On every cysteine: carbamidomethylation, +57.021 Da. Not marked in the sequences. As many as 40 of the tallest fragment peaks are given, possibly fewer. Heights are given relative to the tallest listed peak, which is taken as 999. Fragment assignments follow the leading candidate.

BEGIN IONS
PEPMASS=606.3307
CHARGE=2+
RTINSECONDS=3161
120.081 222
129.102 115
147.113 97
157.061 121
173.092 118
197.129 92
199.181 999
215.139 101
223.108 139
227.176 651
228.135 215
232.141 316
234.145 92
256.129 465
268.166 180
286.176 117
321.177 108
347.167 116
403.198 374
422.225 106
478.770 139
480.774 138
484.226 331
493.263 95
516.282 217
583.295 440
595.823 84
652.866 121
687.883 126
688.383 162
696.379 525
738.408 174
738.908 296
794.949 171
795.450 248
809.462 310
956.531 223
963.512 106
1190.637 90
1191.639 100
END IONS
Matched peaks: 232.14 y2 +GR; 347.17 y3 +D; 484.23 y4 +H; 583.30 y5 +V; 696.38 y6 +L; 809.46 y7 +L; 956.53 y8 +F; 478.77 y8++; 157.06 b2 +[Acetyl]-GG; 256.13 b3 +V; 403.20 b4 +F; 516.28 b5 +L; 228.14 a3; 199.18 int. LL-CO; 227.18 int. LL; 120.08 F immonium
Matches: {"[Acetyl]-GGVFLLVHDGR": 0.85}
PTMs: acetylation on the N-terminus; Chemical formula: C55H86N16O15; Precursor mass error: +0.8 ppm; Backbone bonds with an ion: 8 of 10; Measured neutral mass: 1210.647 Da; Residues the ladder does not order: G1-G2, G10-R11

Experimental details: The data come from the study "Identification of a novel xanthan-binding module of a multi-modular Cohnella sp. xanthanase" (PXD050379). Species: Cohnella sp. Recorded for this sample: strain: 56 VKM B-36720; genome: JAZDQE000000000; material: culture supernatant (secretome); extract: in-gel tryptic digest. Cleavage enzyme: trypsin. Precursors were fragmented using HCD; instrument: Q Exactive HF.